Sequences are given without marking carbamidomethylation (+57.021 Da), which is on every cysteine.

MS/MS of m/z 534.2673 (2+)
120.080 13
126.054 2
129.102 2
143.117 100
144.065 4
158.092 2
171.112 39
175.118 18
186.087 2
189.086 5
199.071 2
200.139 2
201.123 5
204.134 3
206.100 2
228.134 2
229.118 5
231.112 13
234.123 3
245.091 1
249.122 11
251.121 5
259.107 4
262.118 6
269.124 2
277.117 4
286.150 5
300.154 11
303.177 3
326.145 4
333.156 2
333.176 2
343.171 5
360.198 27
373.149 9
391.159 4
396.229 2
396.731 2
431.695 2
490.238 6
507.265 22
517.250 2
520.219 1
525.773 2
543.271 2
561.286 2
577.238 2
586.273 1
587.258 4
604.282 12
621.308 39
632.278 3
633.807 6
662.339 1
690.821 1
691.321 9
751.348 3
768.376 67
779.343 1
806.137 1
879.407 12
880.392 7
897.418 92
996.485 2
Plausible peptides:
1. AVEFNFGQR (0.99)
Elemental formula: C48H70N14O14
Theoretical neutral mass: 1066.5196 Da
Matched intensity: 85%
Neutral mass: 1066.520 Da
Assignments:
a_2 143.117
y_7 897.418
y_6 768.376
b_2 171.112
y_5 621.308
y_3 360.198
y_4 507.265
y_1 175.118
F immonium 120.080
y_7-H2O 879.407
y_5-NH3 604.282
b_3 300.154
int. EF-CO 249.122
int. EFN-H2O 373.149
y_7-NH3 880.392
int. FN 262.118
y_4-NH3 490.238
int. VE-CO 201.123
y_2-NH3 286.150
int. VE 229.118
y_3-NH3 343.171
int. EF-H2O 259.107
int. EF 277.117
int. EFN 391.159
y_2 303.177
int. FN-CO 234.123
y_6-NH3 751.348
int. FGQ 333.156
y_1-NH3 158.092
int. GQ 186.087
y_8 996.485

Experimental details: Taxonomy: Homo sapiens. Conditions of this sample: clinical group: histologically normal; time: adult; material: B cells; extract: basic reversed-phase peptide fractionation; method: basic reversed-phase fractionation, LTQ Orbitrap Elite; fraction: 15. Ions fragmented via HCD.